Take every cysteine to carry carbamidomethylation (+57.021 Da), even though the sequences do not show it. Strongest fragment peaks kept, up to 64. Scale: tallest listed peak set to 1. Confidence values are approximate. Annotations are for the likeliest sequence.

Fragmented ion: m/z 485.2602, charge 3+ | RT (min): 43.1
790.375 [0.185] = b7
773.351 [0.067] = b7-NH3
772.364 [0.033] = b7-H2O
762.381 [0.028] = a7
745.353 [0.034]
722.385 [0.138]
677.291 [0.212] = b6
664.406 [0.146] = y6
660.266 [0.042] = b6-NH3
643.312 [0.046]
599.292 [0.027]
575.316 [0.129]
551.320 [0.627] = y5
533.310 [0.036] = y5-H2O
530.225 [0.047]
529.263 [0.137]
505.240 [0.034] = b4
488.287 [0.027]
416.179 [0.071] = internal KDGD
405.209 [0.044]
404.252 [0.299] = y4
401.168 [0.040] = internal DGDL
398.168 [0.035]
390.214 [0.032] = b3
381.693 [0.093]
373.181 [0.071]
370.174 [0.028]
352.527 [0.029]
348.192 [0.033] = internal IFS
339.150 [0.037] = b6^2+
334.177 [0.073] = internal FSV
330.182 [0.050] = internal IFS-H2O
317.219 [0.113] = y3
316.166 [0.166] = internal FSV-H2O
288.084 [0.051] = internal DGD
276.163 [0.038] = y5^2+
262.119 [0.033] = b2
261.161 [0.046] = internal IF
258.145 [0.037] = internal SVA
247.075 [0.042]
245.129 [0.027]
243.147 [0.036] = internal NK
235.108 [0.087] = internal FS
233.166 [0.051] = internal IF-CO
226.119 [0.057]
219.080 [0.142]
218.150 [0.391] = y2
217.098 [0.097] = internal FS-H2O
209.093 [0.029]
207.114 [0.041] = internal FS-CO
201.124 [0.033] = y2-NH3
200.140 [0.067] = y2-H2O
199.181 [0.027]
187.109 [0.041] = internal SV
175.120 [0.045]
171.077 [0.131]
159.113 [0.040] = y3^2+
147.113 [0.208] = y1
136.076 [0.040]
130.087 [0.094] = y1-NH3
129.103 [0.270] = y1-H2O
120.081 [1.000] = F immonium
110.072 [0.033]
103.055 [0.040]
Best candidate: FNKDGDLIFSVAK, probability 99%
Formula: C67H104N16O20; Backbone bonds with an ion: 10 of 12; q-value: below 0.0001; Protein: Eukaryotic translation initiation factor 3 subunit I (TIF34, A0A2H3FFC3); Species: Gibberella zeae

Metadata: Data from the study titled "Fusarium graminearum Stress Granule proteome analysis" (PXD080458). The sample was taken from Fusarium graminearum. Sample conditions: extract: stress granule-enriched fraction. Digestion of the proteins employed trypsin. Instrument of acquisition: Q Exactive.